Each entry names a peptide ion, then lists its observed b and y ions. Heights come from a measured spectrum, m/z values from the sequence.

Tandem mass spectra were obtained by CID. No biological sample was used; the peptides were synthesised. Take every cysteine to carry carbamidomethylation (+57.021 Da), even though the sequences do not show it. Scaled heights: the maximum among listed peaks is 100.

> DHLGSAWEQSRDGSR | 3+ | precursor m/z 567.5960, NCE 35
253.093 : 28 "b2"
319.172 : 7 "y3"
366.177 : 18 "b3"
403.199 : 4 "y7^2"
423.199 : 2 "b4"
467.720 : 1 "y8^2"
556.244 : 34 "b10^2"
560.760 : 4 "y9^2"
596.279 : 5 "y10^2"
639.795 : 8 "y11^2"
668.305 : 90 "y12^2"
691.808 : 6 "b12^2"
724.847 : 100 "y13^2"

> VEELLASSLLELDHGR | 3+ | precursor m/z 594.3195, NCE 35
229.118 : 14 "b2"
358.161 : 6 "b3"
369.199 : 3 "y3"
471.245 : 6 "b4"
476.764 : 1 "y8^2"
484.226 : 3 "y4"
520.280 : 4 "y9^2"
563.796 : 12 "y10^2"
584.329 : 10 "b5"
655.366 : 31 "b6"
712.399 : 19 "y13^2"
726.353 : 4 "y6"
775.409 : 3 "b14^2"
776.920 : 100 "y14^2"
839.437 : 2 "y7"
841.441 : 12 "y15^2"

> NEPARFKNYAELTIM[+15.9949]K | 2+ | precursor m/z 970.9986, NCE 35
294.148 : 11 "y2"
341.146 : 3 "b3"
407.232 : 10 "y3"
412.183 : 4 "b4"
479.249 : 5 "b8^2"
492.757 : 3 "y8^2"
508.280 : 15 "y4"
549.779 : 6 "y9^2"
560.780 : 5 "b9^2"
568.284 : 14 "b5"
596.299 : 6 "b10^2"
613.826 : 8 "y10^2"
621.364 : 19 "y5"
660.820 : 10 "b11^2"
687.360 : 6 "y11^2"
715.352 : 11 "b6"
717.362 : 17 "b12^2"
750.407 : 22 "y6"
765.411 : 9 "y12^2"
767.886 : 26 "b13^2"
800.929 : 12 "y13^2"
821.444 : 19 "y7"
824.428 : 49 "b14^2"
843.447 : 36 "b7"
849.456 : 100 "y14^2"
897.946 : 30 "b15^2"
913.977 : 28 "y15^2"
957.490 : 14 "b8"
984.507 : 9 "y8"
1098.550 : 15 "y9"
1120.553 : 19 "b9"
1191.591 : 23 "b10"
1226.645 : 7 "y10"
1320.633 : 60 "b11"
1373.713 : 8 "y11"
1433.717 : 38 "b12"
1529.814 : 2 "y12"
1534.765 : 19 "b13"
1600.852 : 2 "y13"
1647.849 : 42 "b14"
1697.904 : 4 "y14"
1794.884 : 2 "b15"

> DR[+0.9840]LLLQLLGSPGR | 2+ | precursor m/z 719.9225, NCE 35
273.119 : 3 "b2"
329.193 : 51 "y3"
370.719 : 1 "b6^2"
386.203 : 16 "b3"
416.225 : 66 "y4"
473.247 : 100 "y5"
499.287 : 8 "b4"
512.313 : 2 "b9^2"
527.324 : 2 "y10^2"
586.331 : 19 "y6"
612.372 : 16 "b5"
632.867 : 2 "b12^2"
662.409 : 2 "y12^2"
699.415 : 25 "y7"
740.430 : 5 "b6"
827.473 : 21 "y8"
853.514 : 12 "b7"
940.557 : 19 "y9"
966.598 : 76 "b8"
1023.620 : 73 "b9"
1053.641 : 18 "y10"
1110.652 : 60 "b10"
1166.726 : 6 "y11"
1264.726 : 1 "b12"

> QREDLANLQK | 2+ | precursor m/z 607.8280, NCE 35
275.171 : 18 "y2"
285.167 : 6 "b2"
357.182 : 5 "b6^2"
388.255 : 22 "y3"
414.210 : 26 "b3"
470.746 : 33 "b8^2"
502.298 : 22 "y4"
529.237 : 81 "b4"
534.775 : 23 "b9^2"
543.799 : 7 "y9^2"
573.336 : 19 "y5"
642.321 : 25 "b5"
686.420 : 100 "y6"
713.358 : 39 "b6"
801.446 : 7 "y7"
827.401 : 74 "b7"
930.489 : 14 "y8"
940.485 : 96 "b8"
1068.543 : 88 "b9"
1086.590 : 15 "y9"

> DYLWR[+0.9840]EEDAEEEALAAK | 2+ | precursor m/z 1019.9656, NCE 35
289.187 : 3 "y3"
392.182 : 17 "b3"
402.271 : 19 "y4"
466.240 : 8 "y9^2"
473.308 : 17 "y5"
554.733 : 7 "b8^2"
578.261 : 18 "b4"
588.275 : 3 "y11^2"
602.351 : 16 "y6"
652.796 : 3 "y12^2"
719.294 : 7 "b11^2"
731.393 : 17 "y7"
735.346 : 8 "b5"
783.815 : 7 "b12^2"
819.334 : 13 "b13^2"
824.378 : 67 "y14^2"
860.436 : 46 "y8"
864.389 : 32 "b6"
875.876 : 9 "b14^2"
880.921 : 42 "y15^2"
931.473 : 48 "y9"
962.452 : 39 "y16^2"
993.431 : 67 "b7"
1046.500 : 36 "y10"
1108.458 : 13 "b8"
1175.543 : 93 "y11"
1179.495 : 11 "b9"
1304.585 : 100 "y12"
1308.538 : 9 "b10"
1437.580 : 14 "b11"
1461.670 : 38 "y13"
1566.623 : 15 "b12"
1637.660 : 8 "b13"
1647.750 : 2 "y14"
1750.744 : 6 "b14"
1821.781 : 13 "b15"
1892.818 : 8 "b16"

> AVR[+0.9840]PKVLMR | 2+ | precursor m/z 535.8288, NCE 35
171.113 : 7 "b2"
175.119 : 3 "y1"
213.129 : 2 "b4^2"
328.198 : 6 "b3"
372.233 : 6 "y6^2"
419.243 : 3 "y3"
450.776 : 28 "y7^2"
500.310 : 3 "y8^2"
518.312 : 11 "y4"
646.407 : 2 "y5"
652.414 : 2 "b6"
743.460 : 100 "y6"
896.539 : 3 "b8"
900.545 : 4 "y7"

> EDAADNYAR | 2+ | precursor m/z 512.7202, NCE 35
175.119 : 33 "y1"
245.077 : 9 "b2"
246.156 : 45 "y2"
262.135 : 3 "y4^2"
316.114 : 10 "b3"
355.167 : 7 "y6^2"
387.151 : 10 "b4"
409.219 : 46 "y3"
448.199 : 15 "y8^2"
502.178 : 21 "b5"
523.262 : 52 "y4"
616.221 : 10 "b6"
638.289 : 100 "y5"
709.326 : 35 "y6"
779.284 : 5 "b7"
780.363 : 24 "y7"
850.321 : 5 "b8"
895.390 : 4 "y8"

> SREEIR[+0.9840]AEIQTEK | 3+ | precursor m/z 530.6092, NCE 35
244.140 : 2 "b2"
276.155 : 5 "y2"
308.158 : 4 "b5^2"
309.676 : 9 "y5^2"
373.183 : 3 "b3"
374.198 : 8 "y6^2"
377.203 : 30 "y3"
386.701 : 68 "b6^2"
409.716 : 32 "y7^2"
422.220 : 34 "b7^2"
486.741 : 48 "b8^2"
488.259 : 32 "y8^2"
502.226 : 14 "b4"
505.262 : 48 "y4"
543.283 : 14 "b9^2"
544.801 : 7 "y9^2"
607.312 : 19 "b10^2"
615.310 : 68 "b5"
618.346 : 67 "y5"
657.836 : 7 "b11^2"
722.357 : 11 "b12^2"
747.388 : 61 "y6"
772.395 : 15 "b6"
818.425 : 100 "y7"
843.432 : 11 "b7"
972.474 : 7 "b8"
975.511 : 2 "y8"